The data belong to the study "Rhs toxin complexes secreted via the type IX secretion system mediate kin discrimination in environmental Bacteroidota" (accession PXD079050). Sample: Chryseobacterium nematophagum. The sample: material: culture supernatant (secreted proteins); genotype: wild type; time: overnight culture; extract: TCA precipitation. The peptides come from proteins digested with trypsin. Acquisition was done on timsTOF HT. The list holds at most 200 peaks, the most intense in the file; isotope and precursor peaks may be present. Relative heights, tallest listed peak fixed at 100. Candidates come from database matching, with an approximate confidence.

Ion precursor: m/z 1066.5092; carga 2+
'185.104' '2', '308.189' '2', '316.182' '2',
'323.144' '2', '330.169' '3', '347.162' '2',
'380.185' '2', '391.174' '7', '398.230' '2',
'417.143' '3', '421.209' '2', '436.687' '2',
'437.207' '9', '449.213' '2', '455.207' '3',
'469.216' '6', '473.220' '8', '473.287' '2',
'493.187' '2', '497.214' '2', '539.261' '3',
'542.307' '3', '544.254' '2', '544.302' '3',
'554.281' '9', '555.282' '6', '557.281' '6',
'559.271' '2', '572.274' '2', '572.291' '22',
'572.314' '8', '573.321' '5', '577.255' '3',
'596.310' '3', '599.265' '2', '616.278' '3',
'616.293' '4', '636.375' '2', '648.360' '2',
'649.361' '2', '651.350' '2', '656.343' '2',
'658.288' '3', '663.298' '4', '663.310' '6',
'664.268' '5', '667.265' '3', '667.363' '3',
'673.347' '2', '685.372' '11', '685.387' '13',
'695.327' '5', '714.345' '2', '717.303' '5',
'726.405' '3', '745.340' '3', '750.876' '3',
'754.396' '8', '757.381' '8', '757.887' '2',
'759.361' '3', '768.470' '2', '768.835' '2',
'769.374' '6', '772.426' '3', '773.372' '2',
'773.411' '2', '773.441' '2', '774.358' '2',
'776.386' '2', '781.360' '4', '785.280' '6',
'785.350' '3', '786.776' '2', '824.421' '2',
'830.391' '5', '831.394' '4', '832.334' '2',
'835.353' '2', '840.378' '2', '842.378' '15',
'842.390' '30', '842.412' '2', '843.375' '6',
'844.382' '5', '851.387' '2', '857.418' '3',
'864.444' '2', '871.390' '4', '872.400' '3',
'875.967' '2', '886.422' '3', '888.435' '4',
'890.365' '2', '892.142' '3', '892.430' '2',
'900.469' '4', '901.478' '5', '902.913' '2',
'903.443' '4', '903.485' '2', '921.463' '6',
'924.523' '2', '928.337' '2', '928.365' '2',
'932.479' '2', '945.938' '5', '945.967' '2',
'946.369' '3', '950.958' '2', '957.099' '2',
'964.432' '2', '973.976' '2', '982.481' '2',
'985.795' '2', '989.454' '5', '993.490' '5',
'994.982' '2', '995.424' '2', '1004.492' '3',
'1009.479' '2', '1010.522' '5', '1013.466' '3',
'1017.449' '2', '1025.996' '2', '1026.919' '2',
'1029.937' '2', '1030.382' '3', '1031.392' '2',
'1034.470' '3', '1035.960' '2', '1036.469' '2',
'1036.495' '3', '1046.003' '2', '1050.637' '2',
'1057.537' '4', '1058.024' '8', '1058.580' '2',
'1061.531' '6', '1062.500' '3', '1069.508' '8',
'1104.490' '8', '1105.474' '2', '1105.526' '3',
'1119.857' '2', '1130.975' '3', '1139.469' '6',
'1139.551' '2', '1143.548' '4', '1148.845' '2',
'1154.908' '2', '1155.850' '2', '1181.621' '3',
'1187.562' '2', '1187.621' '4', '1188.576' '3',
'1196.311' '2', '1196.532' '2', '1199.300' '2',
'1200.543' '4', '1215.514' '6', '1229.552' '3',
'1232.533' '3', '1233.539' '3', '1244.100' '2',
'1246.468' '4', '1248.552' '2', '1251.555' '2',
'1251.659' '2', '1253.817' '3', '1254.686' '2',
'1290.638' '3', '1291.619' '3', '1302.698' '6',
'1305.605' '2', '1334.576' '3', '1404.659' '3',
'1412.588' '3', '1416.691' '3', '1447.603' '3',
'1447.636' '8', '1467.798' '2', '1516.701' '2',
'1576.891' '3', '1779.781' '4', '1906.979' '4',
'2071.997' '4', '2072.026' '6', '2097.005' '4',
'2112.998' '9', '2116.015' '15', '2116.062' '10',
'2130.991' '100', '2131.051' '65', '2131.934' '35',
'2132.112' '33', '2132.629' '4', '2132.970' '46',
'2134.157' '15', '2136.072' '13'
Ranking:
- EITEVLSQQDFPEFFM(ox)R | 99%
Formula: C96H142N22O31S
Monoisotopic mass: 2130.9932 Da
Error: +5.0 ppm
Explained intensity: 17%
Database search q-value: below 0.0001
Protein match: 2,3-bisphosphoglycerate-independent phosphoglycerate mutase (gpmI, A0A3M7TFB7)
Taxon: Chryseobacterium nematophagum
Precursor neutral mass: 2131.004 Da
Order taken from the database: E1-E4, S7-Q8, F15-R17
Peaks accounted for:
a3	316.182
b4-18	455.207
y3	469.216
b4	473.220
b5-18	554.281
b5-18 M+1	555.282
b5	572.291
y4-17	599.265
y4	616.293
b6-18	667.363
b6	685.372
y5	745.340
b7-18	754.396
y13^2	830.391
y6	842.390
b8	900.469
b8 M+1	901.478
y7	989.454
b9-18	1010.522
y8	1104.490
b10	1143.548
y9-17	1215.514
y9	1232.533
y9 M+1	1233.539
b11	1290.638
y11	1447.636
b13	1516.701